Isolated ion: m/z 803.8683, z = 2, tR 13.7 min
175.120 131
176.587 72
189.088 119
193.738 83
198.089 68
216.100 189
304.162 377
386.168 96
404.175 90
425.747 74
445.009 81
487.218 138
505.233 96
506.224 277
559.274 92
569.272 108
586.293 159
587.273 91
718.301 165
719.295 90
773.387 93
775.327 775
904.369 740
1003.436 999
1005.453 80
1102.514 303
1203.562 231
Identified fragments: y1 +R at 175.120, y2 +E at 304.162, y4 +SD at 506.224, y6 +PD at 718.301, y7 +G at 775.327, y8 +E at 904.369, y9 +V at 1003.436, y10 +V at 1102.514, y11 +T at 1203.562, b2 +TS at 189.088, b4 +TN at 404.175, b5 +T at 505.233, b4-H2O at 386.168, b5-H2O at 487.218, b6-H2O at 586.293, b6-NH3 at 587.273, internal-TN-H2O at 198.089, internal-TN at 216.100
Ranking:
* TSTNTVVEGPDSDER (99%)
Monoisotopic mass: 1605.7118 Da; Precursor error: +6.4 ppm; Matched intensity: 87%; Cleavages seen: 10 of 14; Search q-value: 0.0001; From protein: Mitochondrial inner membrane i-AAA protease supercomplex subunit YME1 (YME1, P32795); Location: 717-731; Order not fixed by the main ion series: T1-S2, T3-N4, P10-D11, S12-D13

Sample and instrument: Sampled organism(s): Saccharomyces cerevisiae. Percoll-gradient purified mitochondria from YPGlyA-grown cells, guanidine lysis, acetone precipitation, tryptic digestion; Evosep One with Orbitrap Exploris 480, DDA positive mode; searches include phosphoadenosine (HKSTY) and phosphorylation variable modifications. Sample conditions: material: mitochondria; genotype: fmp40 deletion; method: Orbitrap Exploris 480, DDA positive mode. Digestion enzyme: trypsin. Fragmentation was carried out by HCD.